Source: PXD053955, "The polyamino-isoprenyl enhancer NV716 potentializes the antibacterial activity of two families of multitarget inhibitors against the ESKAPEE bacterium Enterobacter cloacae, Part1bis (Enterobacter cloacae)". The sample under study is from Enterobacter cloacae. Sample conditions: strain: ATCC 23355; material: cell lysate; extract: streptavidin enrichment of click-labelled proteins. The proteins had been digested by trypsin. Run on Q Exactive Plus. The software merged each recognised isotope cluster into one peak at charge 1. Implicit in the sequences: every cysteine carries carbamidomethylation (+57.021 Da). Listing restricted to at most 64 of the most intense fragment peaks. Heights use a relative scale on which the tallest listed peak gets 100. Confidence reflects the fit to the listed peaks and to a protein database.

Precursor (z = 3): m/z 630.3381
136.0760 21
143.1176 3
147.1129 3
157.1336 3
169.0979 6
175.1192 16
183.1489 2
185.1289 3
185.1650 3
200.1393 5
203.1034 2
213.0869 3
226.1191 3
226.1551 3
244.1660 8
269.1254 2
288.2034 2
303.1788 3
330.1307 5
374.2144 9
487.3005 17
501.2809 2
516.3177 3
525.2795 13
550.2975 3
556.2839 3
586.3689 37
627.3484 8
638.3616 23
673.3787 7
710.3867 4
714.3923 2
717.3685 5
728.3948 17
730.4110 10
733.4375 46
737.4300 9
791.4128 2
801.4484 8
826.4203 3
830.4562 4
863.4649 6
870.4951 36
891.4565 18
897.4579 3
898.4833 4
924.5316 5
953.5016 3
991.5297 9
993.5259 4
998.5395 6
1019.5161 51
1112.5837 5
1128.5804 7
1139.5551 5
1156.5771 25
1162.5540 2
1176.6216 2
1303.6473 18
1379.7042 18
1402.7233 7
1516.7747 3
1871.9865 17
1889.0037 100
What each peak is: 175.1192 y1 +R, 303.1788 y3 +GA, 374.2144 y4 +A, 487.3005 y5 +L, 586.3689 y6 +V, 733.4375 y7 +F, 870.4951 y8 +H, 627.3484 b5, 728.3948 b6 +T, 891.4565 b7 +Y, 1019.5161 b8 +Q, 1156.5771 b9 +H, 1303.6473 b10 +F, 1402.7233 b11 +V, 710.3867 b6-18, 1139.5551 b9-17, 863.4649 a7, 991.5297 a8, 1128.5804 a9, 1889.0037 precursor, 157.1336 int LA-28, 185.1289 int LA, 136.0760 imm(Y)
Assignment: RLVEETYQHFVLAGAR
Probability: 99%
Other contenders: none found
Modifications: none | Calculated monoisotopic mass: 1887.9955 Da | Matched intensity: 68% | Protein match: Dipeptidyl carboxypeptidase (dcp, A0A7H8UHB5) | Protein positions: 132-147 | Order not fixed by the main ion series: R1-E5, G14-A15